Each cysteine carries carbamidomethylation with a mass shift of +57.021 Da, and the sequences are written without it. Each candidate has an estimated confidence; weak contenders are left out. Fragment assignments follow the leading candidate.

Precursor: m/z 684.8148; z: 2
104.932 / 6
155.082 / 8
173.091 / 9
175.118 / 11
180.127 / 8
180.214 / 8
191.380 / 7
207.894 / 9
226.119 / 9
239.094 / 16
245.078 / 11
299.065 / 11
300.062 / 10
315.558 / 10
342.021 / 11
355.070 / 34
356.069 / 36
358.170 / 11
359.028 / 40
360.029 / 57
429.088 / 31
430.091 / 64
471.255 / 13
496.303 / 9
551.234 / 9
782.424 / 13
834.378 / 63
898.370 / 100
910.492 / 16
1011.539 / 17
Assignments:
175.12	y1
898.37	y7
173.09	b2
358.17	b4
471.26	b5
155.08	b2-H2O
226.12	b3-H2O
Candidate sequences:
#1 ATANLPSYNM[Oxidation]DR (prob. 0.90)
Mods: oxidation on M10
Calculated monoisotopic mass: 1367.6140 Da
Species: Homo sapiens
Observed mass: 1367.615 Da

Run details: Sample: Homo sapiens. The study asks how macrophage DCLK1 promotes atherosclerosis. Proteins binding DCLK1 were identified by anti-Flag co-immunoprecipitation from 293T cells transfected with Flag-DCLK1, with IgG as negative control, followed by LC-MS/MS. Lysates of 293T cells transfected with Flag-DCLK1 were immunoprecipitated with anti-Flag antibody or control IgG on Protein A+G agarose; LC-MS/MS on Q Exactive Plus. Conditions of this sample: strain: HEK293T; material: cell lysate immunoprecipitate; genotype: Flag-DCLK1 overexpression; extract: co-immunoprecipitation. Protease used: trypsin. Recorded with HCD fragmentation (instrument: Q Exactive Plus).